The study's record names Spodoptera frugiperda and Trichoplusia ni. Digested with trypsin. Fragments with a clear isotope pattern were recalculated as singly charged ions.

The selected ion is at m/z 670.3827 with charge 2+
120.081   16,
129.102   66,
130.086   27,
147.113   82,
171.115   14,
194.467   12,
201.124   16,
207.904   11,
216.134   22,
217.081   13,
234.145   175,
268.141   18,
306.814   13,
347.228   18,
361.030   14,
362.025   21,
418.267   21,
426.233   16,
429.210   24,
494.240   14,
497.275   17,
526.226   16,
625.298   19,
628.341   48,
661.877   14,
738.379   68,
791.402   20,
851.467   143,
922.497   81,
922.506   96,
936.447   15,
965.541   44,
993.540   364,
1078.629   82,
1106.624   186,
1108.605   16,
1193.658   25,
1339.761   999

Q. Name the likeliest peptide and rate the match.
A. (pyro)-QREEVLIAAISK
Confidence: near certain
Also possible: nothing close

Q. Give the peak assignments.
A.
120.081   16 n/a,
129.102   66 y1-H2O,
130.086   27 y1-NH3,
147.113   82 y1,
171.115   14 n/a,
194.467   12 n/a,
201.124   16 IS internal,
207.904   11 n/a,
216.134   22 y2-H2O,
217.081   13 n/a,
234.145   175 y2,
268.141   18 b2,
306.814   13 n/a,
347.228   18 y3,
361.030   14 n/a,
362.025   21 n/a,
418.267   21 y4,
426.233   16 b7 2+,
429.210   24 n/a,
494.240   14 n/a,
497.275   17 b9 2+,
526.226   16 b4,
625.298   19 b5,
628.341   48 n/a,
661.877   14 prec-NH3 2+,
738.379   68 b6,
791.402   20 n/a,
851.467   143 b7,
922.497   81 b8,
922.506   96 n/a,
936.447   15 n/a,
965.541   44 a9,
993.540   364 b9,
1078.629   82 a10,
1106.624   186 b10,
1108.605   16 n/a,
1193.658   25 b11,
1339.761   999 prec